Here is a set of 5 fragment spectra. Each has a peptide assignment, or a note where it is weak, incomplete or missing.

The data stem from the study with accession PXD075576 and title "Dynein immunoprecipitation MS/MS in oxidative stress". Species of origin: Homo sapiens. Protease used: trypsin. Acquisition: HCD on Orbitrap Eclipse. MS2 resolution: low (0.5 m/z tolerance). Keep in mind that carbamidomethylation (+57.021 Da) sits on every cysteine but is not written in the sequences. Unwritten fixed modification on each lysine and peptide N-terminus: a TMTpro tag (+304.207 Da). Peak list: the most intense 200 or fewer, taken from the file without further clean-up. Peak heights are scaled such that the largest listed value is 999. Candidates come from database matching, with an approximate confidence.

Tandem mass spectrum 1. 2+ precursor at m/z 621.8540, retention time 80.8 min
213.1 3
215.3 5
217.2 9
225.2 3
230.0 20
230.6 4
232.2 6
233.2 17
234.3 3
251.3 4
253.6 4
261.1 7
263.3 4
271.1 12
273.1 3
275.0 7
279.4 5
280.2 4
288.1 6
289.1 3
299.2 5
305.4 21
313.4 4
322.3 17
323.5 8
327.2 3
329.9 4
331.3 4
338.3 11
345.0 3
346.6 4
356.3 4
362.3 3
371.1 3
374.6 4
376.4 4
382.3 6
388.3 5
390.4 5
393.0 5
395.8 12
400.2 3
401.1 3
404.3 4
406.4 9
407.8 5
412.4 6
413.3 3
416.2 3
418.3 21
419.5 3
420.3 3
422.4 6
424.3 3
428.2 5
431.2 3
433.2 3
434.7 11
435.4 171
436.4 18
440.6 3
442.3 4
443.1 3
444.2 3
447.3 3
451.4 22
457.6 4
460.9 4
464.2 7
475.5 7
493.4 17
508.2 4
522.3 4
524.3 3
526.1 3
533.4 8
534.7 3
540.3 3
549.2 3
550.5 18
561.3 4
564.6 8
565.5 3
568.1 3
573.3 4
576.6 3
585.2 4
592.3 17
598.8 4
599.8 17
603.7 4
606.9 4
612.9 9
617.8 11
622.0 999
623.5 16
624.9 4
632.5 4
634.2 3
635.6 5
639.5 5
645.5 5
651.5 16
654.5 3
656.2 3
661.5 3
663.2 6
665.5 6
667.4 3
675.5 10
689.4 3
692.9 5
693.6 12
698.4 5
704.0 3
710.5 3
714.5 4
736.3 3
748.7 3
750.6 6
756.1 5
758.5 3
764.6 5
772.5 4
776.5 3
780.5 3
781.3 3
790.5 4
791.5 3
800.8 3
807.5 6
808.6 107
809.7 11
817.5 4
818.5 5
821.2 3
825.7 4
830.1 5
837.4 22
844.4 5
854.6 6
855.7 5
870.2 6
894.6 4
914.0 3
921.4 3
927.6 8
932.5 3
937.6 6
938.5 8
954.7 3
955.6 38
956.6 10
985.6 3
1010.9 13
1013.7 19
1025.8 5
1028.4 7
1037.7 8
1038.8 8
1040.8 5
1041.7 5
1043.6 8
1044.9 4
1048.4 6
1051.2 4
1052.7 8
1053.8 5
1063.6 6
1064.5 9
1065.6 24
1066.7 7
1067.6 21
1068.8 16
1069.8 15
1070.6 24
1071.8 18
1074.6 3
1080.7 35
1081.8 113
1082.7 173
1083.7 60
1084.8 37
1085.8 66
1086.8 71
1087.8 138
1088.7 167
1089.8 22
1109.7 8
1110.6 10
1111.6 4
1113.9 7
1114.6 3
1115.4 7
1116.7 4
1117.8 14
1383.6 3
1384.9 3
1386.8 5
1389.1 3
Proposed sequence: TSVTDFLR
Probability correct: 99%
Calculated monoisotopic mass: 1241.6940 Da | Bond coverage: 6 of 7 | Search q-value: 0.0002 | Taxon: Homo sapiens
Identified fragments:
mz,ion
288.1,y2
406.4,b1
418.3,y3-17
419.5,y3-17 isotope
435.4,y3
436.4,y3 isotope
493.4,b2
550.5,y4
592.3,b3
651.5,y5
675.5,b4-18
693.6,b4
750.6,y6
790.5,b5-18
808.6,b5
809.7,b5 isotope
837.4,y7
937.6,b6-18
955.6,b6
956.6,b6 isotope

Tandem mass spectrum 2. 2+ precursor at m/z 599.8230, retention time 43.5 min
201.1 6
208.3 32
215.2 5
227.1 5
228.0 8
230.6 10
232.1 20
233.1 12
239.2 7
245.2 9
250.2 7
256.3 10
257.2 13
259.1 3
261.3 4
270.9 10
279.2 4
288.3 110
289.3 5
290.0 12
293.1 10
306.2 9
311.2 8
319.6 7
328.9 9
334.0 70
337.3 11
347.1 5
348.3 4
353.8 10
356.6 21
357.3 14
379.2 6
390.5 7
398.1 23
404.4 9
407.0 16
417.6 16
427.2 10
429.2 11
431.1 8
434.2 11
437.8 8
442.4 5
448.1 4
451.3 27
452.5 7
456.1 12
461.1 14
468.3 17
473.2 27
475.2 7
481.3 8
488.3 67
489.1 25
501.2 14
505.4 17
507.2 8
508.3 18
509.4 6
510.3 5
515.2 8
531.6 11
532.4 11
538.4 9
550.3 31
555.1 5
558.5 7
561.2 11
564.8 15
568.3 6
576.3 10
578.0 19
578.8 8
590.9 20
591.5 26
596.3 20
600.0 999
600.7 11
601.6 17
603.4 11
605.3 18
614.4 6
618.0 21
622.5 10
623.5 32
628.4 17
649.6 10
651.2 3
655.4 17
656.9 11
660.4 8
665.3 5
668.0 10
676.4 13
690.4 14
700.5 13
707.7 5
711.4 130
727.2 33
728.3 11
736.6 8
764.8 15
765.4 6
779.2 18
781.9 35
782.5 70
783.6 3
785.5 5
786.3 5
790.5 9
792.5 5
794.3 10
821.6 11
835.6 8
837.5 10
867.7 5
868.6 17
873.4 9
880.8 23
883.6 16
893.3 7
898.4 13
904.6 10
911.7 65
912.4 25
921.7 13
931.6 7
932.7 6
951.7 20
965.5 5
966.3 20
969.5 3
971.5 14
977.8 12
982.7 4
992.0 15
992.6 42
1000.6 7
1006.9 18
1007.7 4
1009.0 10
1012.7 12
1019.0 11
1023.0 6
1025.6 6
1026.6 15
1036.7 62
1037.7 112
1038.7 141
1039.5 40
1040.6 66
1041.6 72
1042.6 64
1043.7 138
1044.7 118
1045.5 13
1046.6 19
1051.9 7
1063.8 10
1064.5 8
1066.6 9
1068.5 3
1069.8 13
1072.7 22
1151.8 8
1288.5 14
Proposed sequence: GFSDAEIR
Probability correct: 99%
Calculated monoisotopic mass: 1197.6314 Da | Bond coverage: 6 of 7 | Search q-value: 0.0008 | Taxon: Homo sapiens
Identified fragments:
mz,ion
288.3,y2
488.3,y4
509.4,b2
590.9,prec-18^2+
596.3,b3
603.4,y5
690.4,y6
711.4,b4
782.5,b5
783.6,b5 isotope
837.5,y7

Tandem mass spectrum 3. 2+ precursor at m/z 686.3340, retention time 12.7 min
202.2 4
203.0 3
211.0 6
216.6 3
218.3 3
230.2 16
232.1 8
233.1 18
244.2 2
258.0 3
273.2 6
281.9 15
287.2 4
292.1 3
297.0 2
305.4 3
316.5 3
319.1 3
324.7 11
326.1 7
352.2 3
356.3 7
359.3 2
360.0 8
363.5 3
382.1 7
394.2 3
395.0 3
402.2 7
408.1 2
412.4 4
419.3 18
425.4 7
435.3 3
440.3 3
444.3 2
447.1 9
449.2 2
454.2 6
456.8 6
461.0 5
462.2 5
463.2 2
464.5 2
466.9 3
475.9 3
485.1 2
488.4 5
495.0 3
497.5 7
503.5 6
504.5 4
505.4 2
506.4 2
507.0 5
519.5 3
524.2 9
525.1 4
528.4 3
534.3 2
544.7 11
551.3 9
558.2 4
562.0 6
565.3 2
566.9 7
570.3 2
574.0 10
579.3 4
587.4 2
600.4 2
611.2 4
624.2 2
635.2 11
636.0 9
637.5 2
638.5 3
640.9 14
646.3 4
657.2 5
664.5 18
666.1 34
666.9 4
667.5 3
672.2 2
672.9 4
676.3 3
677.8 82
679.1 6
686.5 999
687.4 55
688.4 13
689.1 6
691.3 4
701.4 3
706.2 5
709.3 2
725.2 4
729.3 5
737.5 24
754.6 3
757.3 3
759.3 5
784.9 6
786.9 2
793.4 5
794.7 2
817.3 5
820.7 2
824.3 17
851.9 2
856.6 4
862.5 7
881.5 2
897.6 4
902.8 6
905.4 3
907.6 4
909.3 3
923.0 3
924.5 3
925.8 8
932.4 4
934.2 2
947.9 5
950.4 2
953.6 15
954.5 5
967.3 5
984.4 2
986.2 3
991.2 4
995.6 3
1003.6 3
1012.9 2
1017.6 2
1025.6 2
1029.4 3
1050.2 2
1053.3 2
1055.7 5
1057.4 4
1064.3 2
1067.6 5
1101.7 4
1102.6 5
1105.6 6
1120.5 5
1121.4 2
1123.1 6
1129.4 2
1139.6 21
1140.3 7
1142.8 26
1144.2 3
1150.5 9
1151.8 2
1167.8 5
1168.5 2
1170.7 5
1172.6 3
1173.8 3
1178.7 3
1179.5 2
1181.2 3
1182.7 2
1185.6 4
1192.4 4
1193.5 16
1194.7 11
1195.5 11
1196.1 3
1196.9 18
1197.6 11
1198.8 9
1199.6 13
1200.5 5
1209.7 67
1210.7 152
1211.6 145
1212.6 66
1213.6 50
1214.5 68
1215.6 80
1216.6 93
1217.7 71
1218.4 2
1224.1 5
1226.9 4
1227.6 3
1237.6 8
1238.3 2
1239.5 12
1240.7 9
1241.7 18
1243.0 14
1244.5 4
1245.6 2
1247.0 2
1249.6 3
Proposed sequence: NCSASTSQGR
Probability correct: 90%
Calculated monoisotopic mass: 1370.6533 Da | Bond coverage: 9 of 9 | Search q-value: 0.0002 | Taxon: Homo sapiens
Identified fragments:
mz,ion
232.1,y2
360.0,y3
419.3,b1
447.1,y4
551.3,a2
579.3,b2
666.1,b3
706.2,y7
737.5,b4
793.4,y8
824.3,b5
953.6,y9
954.5,y9 isotope
1197.6,b9

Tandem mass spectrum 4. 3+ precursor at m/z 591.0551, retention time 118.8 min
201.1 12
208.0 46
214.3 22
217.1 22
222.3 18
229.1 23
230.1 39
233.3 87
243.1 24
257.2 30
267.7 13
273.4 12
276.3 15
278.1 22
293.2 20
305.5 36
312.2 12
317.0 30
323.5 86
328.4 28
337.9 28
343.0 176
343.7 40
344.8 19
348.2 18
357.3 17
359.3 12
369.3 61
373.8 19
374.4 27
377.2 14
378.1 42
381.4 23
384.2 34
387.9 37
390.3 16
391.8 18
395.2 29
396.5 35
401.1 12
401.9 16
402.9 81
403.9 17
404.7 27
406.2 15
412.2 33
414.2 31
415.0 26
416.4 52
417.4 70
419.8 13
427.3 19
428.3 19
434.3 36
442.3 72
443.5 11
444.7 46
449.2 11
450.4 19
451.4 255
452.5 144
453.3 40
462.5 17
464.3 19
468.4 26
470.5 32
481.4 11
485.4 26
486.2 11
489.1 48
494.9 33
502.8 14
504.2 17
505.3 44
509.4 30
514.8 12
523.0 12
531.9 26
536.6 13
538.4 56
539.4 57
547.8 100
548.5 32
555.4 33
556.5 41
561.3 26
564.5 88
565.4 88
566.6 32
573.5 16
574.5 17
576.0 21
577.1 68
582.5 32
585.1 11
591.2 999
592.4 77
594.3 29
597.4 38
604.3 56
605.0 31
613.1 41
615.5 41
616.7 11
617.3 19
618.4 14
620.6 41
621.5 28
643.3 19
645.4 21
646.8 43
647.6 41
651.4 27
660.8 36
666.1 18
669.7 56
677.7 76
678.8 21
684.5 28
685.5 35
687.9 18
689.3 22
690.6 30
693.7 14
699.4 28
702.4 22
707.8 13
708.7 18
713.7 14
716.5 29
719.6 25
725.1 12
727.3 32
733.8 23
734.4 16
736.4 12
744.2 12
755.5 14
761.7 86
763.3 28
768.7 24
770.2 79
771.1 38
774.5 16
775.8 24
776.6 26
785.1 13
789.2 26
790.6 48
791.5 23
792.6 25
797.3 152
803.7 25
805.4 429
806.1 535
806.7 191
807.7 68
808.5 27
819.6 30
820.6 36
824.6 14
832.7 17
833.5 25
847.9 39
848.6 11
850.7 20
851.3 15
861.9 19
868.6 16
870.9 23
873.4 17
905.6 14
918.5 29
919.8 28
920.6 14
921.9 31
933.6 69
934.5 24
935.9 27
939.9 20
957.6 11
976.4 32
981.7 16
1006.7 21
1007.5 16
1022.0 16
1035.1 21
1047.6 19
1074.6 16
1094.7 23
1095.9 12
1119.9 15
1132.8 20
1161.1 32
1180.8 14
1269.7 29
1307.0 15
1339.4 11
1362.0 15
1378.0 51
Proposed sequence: EIKDILK
Probability correct: 60%
Lower-ranked matches: EKDIIIK - 15%; EKDLLIK - 15%
Identified fragments, assuming the first:
mz,ion
451.4,y1
547.8,b4^2+
564.5,y2
669.7,y6^2+
677.7,y3
678.8,y3 isotope
792.6,y4
1094.7,b4

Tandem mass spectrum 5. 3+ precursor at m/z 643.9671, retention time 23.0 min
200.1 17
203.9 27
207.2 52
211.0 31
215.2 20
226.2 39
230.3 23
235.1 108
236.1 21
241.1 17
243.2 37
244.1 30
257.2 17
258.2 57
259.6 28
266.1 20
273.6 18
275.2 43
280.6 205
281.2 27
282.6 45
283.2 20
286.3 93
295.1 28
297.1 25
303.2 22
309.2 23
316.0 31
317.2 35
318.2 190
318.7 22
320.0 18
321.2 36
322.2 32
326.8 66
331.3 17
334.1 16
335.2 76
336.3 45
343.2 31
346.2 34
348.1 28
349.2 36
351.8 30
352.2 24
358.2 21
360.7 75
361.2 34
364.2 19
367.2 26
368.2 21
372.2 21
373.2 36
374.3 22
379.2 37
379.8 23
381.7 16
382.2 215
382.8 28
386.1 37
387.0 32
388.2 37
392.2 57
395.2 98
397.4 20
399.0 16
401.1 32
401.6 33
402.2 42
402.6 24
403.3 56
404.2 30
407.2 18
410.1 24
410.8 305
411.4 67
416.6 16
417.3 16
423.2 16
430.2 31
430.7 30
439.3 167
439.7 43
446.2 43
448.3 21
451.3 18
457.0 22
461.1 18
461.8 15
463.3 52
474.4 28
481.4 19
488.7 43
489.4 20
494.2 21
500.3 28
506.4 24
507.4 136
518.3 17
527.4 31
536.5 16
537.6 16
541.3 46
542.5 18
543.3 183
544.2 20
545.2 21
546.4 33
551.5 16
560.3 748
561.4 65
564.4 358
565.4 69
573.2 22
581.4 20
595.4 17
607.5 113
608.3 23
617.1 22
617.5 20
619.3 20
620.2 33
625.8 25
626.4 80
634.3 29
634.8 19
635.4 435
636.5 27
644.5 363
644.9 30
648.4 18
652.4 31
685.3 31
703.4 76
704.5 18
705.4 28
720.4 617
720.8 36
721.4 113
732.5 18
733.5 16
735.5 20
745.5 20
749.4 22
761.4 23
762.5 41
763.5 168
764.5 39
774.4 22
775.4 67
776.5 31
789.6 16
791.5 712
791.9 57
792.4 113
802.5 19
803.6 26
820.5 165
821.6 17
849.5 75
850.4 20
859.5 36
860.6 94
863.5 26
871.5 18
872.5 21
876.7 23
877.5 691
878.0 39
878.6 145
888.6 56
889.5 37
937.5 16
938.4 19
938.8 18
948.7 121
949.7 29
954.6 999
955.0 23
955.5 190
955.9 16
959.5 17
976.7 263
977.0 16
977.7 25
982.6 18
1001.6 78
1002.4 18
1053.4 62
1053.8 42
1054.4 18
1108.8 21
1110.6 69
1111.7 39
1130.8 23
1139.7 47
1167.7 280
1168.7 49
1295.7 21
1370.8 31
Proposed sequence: SDGAQGGVYACPQCR
Probability correct: 99%
Calculated monoisotopic mass: 1928.8794 Da | Bond coverage: 12 of 14 | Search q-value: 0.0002 | Taxon: Homo sapiens
Identified fragments:
mz,ion
280.6,y4^2+
318.2,y2-17
335.2,y2
382.2,b5^2+
410.8,b6^2+
439.3,b7^2+
463.3,y3
507.4,b2
543.3,y4-17
544.2,y4-17 isotope
560.3,y4
564.4,b3
565.4,b3 isotope
607.5,a4
617.5,b4-18
635.4,b4
636.5,b4 isotope
720.4,y5
745.5,b5-18
763.5,b5
764.5,b5 isotope
791.5,y6
820.5,b6
821.6,b6 isotope
877.5,b7
948.7,a8
954.6,y7
976.7,b8
1110.6,y9
1111.7,y9 isotope
1139.7,b9
1167.7,y10
1168.7,y10 isotope
1295.7,y11
1370.8,b11